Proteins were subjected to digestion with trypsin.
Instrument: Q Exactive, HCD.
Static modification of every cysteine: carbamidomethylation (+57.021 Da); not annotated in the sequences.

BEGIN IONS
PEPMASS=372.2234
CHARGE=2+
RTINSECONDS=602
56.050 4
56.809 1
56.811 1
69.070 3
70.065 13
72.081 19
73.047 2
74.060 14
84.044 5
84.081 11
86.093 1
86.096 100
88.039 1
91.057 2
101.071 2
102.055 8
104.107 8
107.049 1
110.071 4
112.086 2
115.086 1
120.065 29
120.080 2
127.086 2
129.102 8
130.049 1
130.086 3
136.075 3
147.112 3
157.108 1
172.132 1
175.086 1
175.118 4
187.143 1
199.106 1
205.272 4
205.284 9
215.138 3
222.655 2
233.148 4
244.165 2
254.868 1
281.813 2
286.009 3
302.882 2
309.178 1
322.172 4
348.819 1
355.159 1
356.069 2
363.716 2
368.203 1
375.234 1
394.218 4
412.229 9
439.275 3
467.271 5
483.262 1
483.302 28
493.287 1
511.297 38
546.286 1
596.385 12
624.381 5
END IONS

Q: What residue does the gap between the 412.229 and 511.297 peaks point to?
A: Delta = 99.068; match: valine (V) (residue mass 99.068).

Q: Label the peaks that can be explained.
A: 120.065 (y1 +T) | 233.148 (y2 +I) | 412.229 (b4) | 511.297 (b5 +V) | 624.381 (b6 +I) | 102.055 (y1-H2O) | 215.138 (y2-H2O) | 394.218 (b4-H2O) | 493.287 (b5-H2O) | 483.302 (a5) | 596.385 (a6) | 199.106 (int. PT) | 70.065 (Imm-P) | 72.081 (Imm-V) | 74.060 (Imm-T) | 86.096 (Imm-L/I) | 112.086 (Imm-R-NH3)

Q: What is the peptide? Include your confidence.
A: RGPTVIT
Posterior probability: 85%
Could also be: none

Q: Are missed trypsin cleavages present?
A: Yes, 1: after R1.